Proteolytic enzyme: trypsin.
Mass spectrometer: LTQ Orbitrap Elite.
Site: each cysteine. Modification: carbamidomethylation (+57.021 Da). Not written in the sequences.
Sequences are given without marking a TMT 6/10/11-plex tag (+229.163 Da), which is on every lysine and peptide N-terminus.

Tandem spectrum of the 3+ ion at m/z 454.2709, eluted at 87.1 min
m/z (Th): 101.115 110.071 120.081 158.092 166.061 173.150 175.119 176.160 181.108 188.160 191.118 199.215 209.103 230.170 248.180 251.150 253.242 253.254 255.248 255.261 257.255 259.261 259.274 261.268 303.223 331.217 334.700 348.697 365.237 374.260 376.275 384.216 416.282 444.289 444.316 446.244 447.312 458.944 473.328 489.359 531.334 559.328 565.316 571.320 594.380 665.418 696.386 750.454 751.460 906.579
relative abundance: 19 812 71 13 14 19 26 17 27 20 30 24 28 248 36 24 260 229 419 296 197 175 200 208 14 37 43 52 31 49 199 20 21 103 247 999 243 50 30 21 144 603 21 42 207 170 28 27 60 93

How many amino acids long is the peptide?
8 residues long.

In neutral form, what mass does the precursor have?
1359.791 Da, which is the difference m/z − 1.00728 multiplied by 3.

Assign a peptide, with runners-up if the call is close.
TDLHAFAK (prob. 0.99)

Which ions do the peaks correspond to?
H immonium = 110.07, F immonium = 120.08, internal HA-CO = 181.11, internal HA = 209.10, intact tag = 230.17, internal LH = 251.15, a1 = 303.22, b1 = 331.22, b4 2+ = 348.70, y1 = 376.28, b5 2+ = 384.22, b2 = 446.24, y2 = 447.31, a3 = 531.33, b3 = 559.33, y3 = 594.38, y4 = 665.42, b4 = 696.39